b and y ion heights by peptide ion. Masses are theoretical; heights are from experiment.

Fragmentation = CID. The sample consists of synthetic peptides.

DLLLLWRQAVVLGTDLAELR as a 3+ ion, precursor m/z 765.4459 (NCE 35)
229.118; 2 [b2] / 244.645; 3 [y4^2] /
288.203; 12 [y2] / 301.187; 1 [y5^2] /
342.202; 3 [b3] / 358.701; 2 [y6^2] /
409.224; 2 [y7^2] / 417.246; 21 [y3] /
437.735; 1 [y8^2] / 455.286; 4 [b4] /
455.779; 2 [b7^2] / 488.283; 19 [y4] /
494.277; 7 [y9^2] / 519.808; 3 [b8^2] /
543.811; 4 [y10^2] / 555.327; 21 [b9^2] /
568.370; 3 [b5] / 593.346; 3 [y11^2] /
601.367; 14 [y5] / 604.861; 73 [b10^2] /
628.864; 2 [y12^2] / 654.395; 92 [b11^2] /
692.893; 4 [y13^2] / 710.937; 100 [b12^2] /
716.394; 14 [y6] / 739.448; 32 [b13^2] /
754.450; 3 [b6] / 789.972; 7 [b14^2] /
817.441; 23 [y7] / 847.485; 13 [b15^2] /
863.984; 6 [y15^2] / 874.463; 77 [y8] /
904.027; 14 [b16^2] / 910.551; 3 [b7] /
920.526; 4 [y16^2] / 939.546; 53 [b17^2] /
977.068; 1 [y17^2] / 987.547; 15 [y9] /
1004.067; 24 [b18^2] / 1038.609; 2 [b8] /
1060.609; 20 [b19^2] / 1086.615; 14 [y10] /
1109.647; 10 [b9] / 1185.684; 1 [y11] /
1208.715; 13 [b10] / 1307.783; 18 [b11] /
1420.867; 7 [b12]

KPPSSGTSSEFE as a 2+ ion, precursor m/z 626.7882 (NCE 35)
226.155; 6 [b2] / 277.650; 1 [b6^2] /
295.129; 49 [y2] / 410.240; 4 [b4] /
424.171; 3 [y3] / 479.727; 7 [b10^2] /
497.272; 7 [b5] / 511.203; 8 [y4] /
553.262; 37 [b11^2] / 554.293; 11 [b6] /
598.235; 13 [y5] / 655.341; 13 [b7] /
742.373; 12 [b8] / 756.305; 5 [y7] /
829.405; 16 [b9] / 843.337; 6 [y8] /
930.369; 2 [y9] / 958.448; 100 [b10] /
1027.422; 11 [y10] / 1105.516; 48 [b11]

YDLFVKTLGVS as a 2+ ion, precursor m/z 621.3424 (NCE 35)
205.118; 2 [y2] / 262.140; 6 [y3] /
279.098; 23 [b2] / 375.224; 6 [y4] /
392.182; 29 [b3] / 425.755; 5 [y8^2] /
476.271; 10 [y5] / 482.297; 13 [y9^2] /
519.287; 9 [b9^2] / 539.250; 42 [b4] /
568.821; 100 [b10^2] / 604.366; 81 [y6] /
638.318; 57 [b5] / 703.435; 89 [y7] /
766.413; 8 [b6] / 850.503; 70 [y8] /
867.461; 7 [b7] / 963.587; 39 [y9] /
980.545; 32 [b8] / 1037.567; 25 [b9] /
1078.614; 3 [y10] / 1136.635; 15 [b10]

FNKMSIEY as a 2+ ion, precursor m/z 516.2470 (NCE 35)
182.081; 31 [y1] / 311.124; 1 [y2] /
425.710; 28 [b7^2] / 721.370; 3 [b6] /
770.375; 4 [y6] / 850.413; 100 [b7]

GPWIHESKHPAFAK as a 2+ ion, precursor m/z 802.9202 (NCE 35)
341.161; 27 [b3] / 365.218; 18 [y3] /
436.255; 12 [y4] / 454.245; 9 [b4] /
468.240; 1 [b8^2] / 533.308; 97 [y5] /
576.301; 20 [y10^2] / 585.296; 1 [b10^2] /
591.304; 34 [b5] / 620.815; 11 [b11^2] /
632.844; 34 [y11^2] / 670.367; 55 [y6] /
694.349; 57 [b12^2] / 720.346; 57 [b6] /
725.883; 23 [y12^2] / 729.867; 100 [b13^2] /
774.410; 8 [y13^2] / 807.378; 7 [b7] /
885.494; 49 [y8] / 935.473; 51 [b8] /
1014.537; 46 [y9] / 1072.532; 11 [b9] /
1151.596; 81 [y10] / 1169.585; 1 [b10] /
1240.622; 12 [b11] / 1264.680; 14 [y11] /
1387.691; 5 [b12] / 1450.759; 3 [y12]

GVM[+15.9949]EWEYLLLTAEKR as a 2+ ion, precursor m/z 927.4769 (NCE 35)
303.214; 21 [y2] / 304.133; 5 [b3] /
415.758; 2 [y7^2] / 432.257; 11 [y3] /
433.175; 6 [b4] / 472.300; 3 [y8^2] /
503.294; 25 [y4] / 553.832; 4 [y9^2] /
604.341; 72 [y5] / 618.353; 3 [y10^2] /
619.254; 9 [b5] / 711.393; 17 [y11^2] /
717.425; 97 [y6] / 748.297; 15 [b6] /
830.509; 90 [y7] / 840.421; 11 [b14^2] /
849.432; 38 [y13^2] / 898.966; 10 [y14^2] /
911.360; 27 [b7] / 943.594; 66 [y8] /
1024.444; 32 [b8] / 1106.657; 100 [y9] /
1137.529; 41 [b9] / 1235.699; 84 [y10] /
1250.613; 22 [b10] / 1351.660; 7 [b11] /
1421.779; 36 [y11] / 1422.697; 14 [b12] /
1550.821; 14 [y12] / 1551.740; 12 [b13] /
1679.835; 5 [b14] / 1697.857; 3 [y13]

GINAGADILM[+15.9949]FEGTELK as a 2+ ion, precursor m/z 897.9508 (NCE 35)
260.197; 2 [y2] / 285.156; 2 [b3] /
356.193; 6 [b4] / 389.239; 6 [y3] /
413.214; 3 [b5] / 484.251; 6 [b6] /
485.731; 1 [y8^2] / 490.287; 8 [y4] /
542.273; 2 [y9^2] / 547.309; 37 [y5] /
599.278; 8 [b7] / 676.351; 23 [y6] /
712.362; 24 [b8] / 720.358; 2 [y13^2] /
755.877; 12 [y14^2] / 812.898; 47 [y15^2] /
823.420; 39 [y7] / 825.446; 17 [b9] /
869.440; 5 [y16^2] / 970.455; 68 [y8] /
972.482; 15 [b10] / 1083.539; 100 [y9] /
1119.550; 11 [b11] / 1196.623; 28 [y10] /
1248.593; 26 [b12] / 1305.614; 7 [b13] /
1311.650; 47 [y11] / 1382.687; 16 [y12] /
1406.662; 7 [b14] / 1439.709; 39 [y13] /
1510.746; 9 [y14] / 1535.705; 8 [b15] /
1648.789; 8 [b16]

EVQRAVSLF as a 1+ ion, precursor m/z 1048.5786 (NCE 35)
357.177; 2 [b3] / 366.202; 3 [y3] /
513.278; 34 [b4] / 584.315; 12 [b5] /
683.383; 18 [b6] / 692.409; 16 [y6] /
770.416; 29 [b7] / 820.468; 12 [y7] /
883.500; 97 [b8] / 919.536; 100 [y8]

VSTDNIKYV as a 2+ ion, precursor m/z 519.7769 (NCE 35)
187.108; 24 [b2] / 281.150; 90 [y2] /
403.182; 20 [b4] / 409.245; 80 [y3] /
426.727; 43 [y7^2] / 461.237; 35 [b8^2] /
470.243; 20 [y8^2] / 630.309; 49 [b6] /
636.372; 35 [y5] / 751.398; 24 [y6] /
758.404; 73 [b7] / 852.446; 100 [y7] /
921.468; 75 [b8] / 939.478; 35 [y8]

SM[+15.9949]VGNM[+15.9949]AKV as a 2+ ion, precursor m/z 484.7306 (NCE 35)
235.075; 48 [b2] / 246.181; 9 [y2] /
317.218; 7 [y3] / 318.163; 1 [y6^2] /
334.143; 29 [b3] / 367.697; 1 [y7^2] /
391.165; 3 [b4] / 426.191; 30 [b8^2] /
441.215; 8 [y8^2] / 464.254; 4 [y4] /
505.208; 3 [b5] / 578.297; 7 [y5] /
635.318; 71 [y6] / 652.243; 7 [b6] /
723.280; 34 [b7] / 734.387; 100 [y7] /
851.375; 3 [b8]

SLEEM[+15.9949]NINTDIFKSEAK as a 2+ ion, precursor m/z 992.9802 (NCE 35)
330.166; 5 [b3] / 434.225; 25 [y4] /
562.320; 30 [y5] / 576.798; 5 [y10^2] /
709.388; 60 [y6] / 720.287; 10 [b6] /
763.880; 20 [y13^2] / 819.888; 15 [b14^2] /
822.472; 70 [y7] / 828.401; 45 [y14^2] /
833.371; 20 [b7] / 884.409; 20 [b15^2] /
892.922; 30 [y15^2] / 937.499; 25 [y8] /
947.414; 5 [b8] / 949.464; 10 [y16^2] /
1038.547; 30 [y9] / 1048.462; 5 [b9] /
1152.589; 100 [y10] / 1163.489; 15 [b10] /
1265.674; 30 [y11] / 1276.573; 40 [b11] /
1379.717; 30 [y12] / 1423.641; 10 [b12] /
1551.736; 10 [b13] / 1638.768; 5 [b14] /
1767.811; 15 [b15]

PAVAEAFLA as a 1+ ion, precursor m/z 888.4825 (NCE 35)
268.166; 1 [b3] / 339.203; 3 [b4] /
468.245; 9 [b5] / 539.282; 18 [b6] /
621.324; 2 [y6] / 686.351; 60 [b7] /
799.435; 100 [b8]